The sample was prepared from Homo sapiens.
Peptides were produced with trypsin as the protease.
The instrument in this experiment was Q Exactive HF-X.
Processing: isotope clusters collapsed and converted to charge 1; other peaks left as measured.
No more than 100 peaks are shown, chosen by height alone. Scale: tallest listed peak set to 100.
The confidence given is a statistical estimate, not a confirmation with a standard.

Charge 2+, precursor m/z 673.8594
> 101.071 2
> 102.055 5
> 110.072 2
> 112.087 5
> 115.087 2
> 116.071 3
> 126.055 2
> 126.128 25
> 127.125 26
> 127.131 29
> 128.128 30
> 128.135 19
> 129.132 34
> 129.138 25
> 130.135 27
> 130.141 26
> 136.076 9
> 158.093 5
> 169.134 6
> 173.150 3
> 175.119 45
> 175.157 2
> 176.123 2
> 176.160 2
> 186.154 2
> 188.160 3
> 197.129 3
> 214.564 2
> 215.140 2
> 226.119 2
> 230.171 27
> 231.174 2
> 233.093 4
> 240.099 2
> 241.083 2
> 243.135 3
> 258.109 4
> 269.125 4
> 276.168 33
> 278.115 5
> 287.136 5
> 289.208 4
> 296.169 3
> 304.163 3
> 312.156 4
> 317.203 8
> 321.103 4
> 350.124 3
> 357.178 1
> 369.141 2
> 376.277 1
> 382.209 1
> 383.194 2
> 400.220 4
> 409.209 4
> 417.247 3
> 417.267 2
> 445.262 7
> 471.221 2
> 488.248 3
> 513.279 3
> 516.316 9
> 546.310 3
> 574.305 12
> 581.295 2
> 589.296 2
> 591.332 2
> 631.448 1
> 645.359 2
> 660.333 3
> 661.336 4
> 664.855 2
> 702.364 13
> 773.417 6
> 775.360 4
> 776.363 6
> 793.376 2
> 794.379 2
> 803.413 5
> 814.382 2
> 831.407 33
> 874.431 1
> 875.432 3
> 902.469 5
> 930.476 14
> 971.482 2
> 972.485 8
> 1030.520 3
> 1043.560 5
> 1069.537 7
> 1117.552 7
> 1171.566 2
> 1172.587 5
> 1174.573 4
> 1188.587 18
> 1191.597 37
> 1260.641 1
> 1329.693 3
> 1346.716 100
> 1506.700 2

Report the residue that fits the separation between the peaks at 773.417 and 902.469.
The peaks are 129.052 apart, matching glutamate (E) with residue mass 129.043.

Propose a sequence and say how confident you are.
(+229.16)-SQEQEVLER, almost certain

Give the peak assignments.
  1346.716 p
  175.119 y1
  129.132 tag reporter
  831.407 b5
  128.128 tag reporter
  127.131 tag reporter
  230.171 intact tag
  130.135 tag reporter
  130.141 tag reporter
  127.125 tag reporter
  126.128 tag reporter
  129.138 tag reporter
  128.135 tag reporter
  930.476 b6
  702.364 b4
  574.305 b3
  516.316 y4
  317.203 b1
  445.262 b2
  773.417 y6
  158.093 y1-NH3
  803.413 a5
  102.055 Imm-E
  902.469 y7
  1043.560 b7
  112.087 Imm-R-NH3
  287.136 y2-NH3
  289.208 a1
  400.220 y3-NH3
  304.163 y2
  1030.520 y8
  546.310 a3
  417.247 y3
  101.071 Imm-Q
  645.359 y5
  664.855 p-H2O++
  417.267 a2
  176.123 y1 M+1
  814.382 b5-NH3
  231.174 intact tag M+1
  357.178 int. QEV

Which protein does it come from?
Apoptotic chromatin condensation inducer in the nucleus (ACIN1, Q9UKV3), residues 328 to 336.

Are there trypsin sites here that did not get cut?
No.

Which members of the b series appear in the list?
b1, b2, b3, b4, b5, b6 and b7.

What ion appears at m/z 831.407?
That's b5 at m/z 831.407, in other words the first 5 residues (SQEQE), charge 1+.